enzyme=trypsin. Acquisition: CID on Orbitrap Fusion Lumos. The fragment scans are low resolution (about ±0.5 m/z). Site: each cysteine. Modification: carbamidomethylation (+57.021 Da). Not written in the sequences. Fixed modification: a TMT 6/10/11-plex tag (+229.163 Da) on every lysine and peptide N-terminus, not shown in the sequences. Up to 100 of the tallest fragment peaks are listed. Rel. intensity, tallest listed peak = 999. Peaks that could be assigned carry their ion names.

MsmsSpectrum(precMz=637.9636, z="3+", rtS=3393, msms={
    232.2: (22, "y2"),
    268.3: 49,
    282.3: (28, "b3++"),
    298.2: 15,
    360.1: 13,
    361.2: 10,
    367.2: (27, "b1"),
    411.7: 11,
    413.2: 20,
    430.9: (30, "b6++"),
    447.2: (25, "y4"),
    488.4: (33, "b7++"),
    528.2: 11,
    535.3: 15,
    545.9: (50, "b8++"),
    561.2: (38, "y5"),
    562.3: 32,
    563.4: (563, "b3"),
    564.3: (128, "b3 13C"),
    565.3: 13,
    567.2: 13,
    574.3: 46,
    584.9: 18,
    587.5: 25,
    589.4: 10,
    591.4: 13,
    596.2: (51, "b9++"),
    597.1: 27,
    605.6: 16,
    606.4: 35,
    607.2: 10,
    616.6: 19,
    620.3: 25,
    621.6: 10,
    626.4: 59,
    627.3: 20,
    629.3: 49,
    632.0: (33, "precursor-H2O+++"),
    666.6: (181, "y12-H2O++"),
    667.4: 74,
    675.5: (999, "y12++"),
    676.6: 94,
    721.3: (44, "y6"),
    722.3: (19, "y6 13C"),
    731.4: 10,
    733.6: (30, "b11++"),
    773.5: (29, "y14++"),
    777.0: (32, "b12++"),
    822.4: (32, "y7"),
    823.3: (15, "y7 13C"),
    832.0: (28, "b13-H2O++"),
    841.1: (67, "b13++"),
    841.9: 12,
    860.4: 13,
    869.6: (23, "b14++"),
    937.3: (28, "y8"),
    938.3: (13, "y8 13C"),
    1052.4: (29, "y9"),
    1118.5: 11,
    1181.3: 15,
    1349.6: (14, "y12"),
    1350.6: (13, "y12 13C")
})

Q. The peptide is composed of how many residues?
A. 15 amino acid residues.

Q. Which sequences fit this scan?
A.
  HPVPAEDDTCNSQGR, probability 99%

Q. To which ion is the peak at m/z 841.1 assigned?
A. The peak at m/z 841.1 is the ion b13++, which here means the first 13 residues (HPVPAEDDTCNSQ), charge 2+.

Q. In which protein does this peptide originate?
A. LIM domain and actin-binding protein 1 (Lima1, F1LR10), residues 333 to 347.

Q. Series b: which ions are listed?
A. b1, b3, b6, b7, b8, b9, b11, b12, b13 and b14.

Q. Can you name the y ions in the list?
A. y2, y4, y5, y6, y7, y8, y9, y12 and y14.